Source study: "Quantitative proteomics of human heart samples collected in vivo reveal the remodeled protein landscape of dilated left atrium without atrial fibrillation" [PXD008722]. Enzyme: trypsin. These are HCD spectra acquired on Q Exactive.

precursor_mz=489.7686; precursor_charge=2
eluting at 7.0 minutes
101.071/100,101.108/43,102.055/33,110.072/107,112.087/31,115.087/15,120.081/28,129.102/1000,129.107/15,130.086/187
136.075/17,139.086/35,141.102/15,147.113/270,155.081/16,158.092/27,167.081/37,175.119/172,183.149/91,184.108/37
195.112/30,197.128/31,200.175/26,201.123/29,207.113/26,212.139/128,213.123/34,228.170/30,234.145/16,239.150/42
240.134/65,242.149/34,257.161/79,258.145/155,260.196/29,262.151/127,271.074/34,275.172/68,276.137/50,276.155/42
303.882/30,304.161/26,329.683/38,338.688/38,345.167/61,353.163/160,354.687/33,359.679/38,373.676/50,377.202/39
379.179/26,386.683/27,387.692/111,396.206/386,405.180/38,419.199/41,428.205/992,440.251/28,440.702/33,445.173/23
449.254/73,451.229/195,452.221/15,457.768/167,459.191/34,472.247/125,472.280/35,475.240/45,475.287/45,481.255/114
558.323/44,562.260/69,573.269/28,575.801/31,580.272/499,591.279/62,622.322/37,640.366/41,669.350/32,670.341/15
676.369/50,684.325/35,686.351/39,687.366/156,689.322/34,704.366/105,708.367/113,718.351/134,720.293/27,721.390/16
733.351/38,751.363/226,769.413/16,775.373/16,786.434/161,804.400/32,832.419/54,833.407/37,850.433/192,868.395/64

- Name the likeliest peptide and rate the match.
  KVEM[+15.9949]SIQK
Probability correct: 99%

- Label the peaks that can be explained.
  101.07 Q immonium, 101.11 a1, 102.06 E immonium, 129.10 y1-H2O, 130.09 y1-NH3, 147.11 y1, 200.18 a2, 228.17 b2, 257.16 y2-H2O, 258.15 y2-NH3, 275.17 y2, 440.25 b4-CH4SO, 457.77 prec-CH4SO 2+, 475.29 y4, 481.26 prec-NH3 2+, 558.32 y5-CH4SO, 573.27 b5-H2O, 591.28 b5, 622.32 y5, 640.37 b6-CH4SO, 676.37 a6, 686.35 b6-H2O, 687.37 y6-CH4SO, 704.37 b6, 733.35 y6-H2O, 751.36 y6, 786.43 y7-CH4SO, 832.42 b7, 833.41 y7-NH3, 850.43 y7

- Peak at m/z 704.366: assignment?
  The peak at m/z 704.366 is b6: the first 6 residues (KVEMSI), charge 1+.

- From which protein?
  Coiled-coil domain-containing protein 141 (CCDC141, Q6ZP82), residues 469 to 476.

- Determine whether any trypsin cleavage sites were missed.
  Missed after K1; count 1.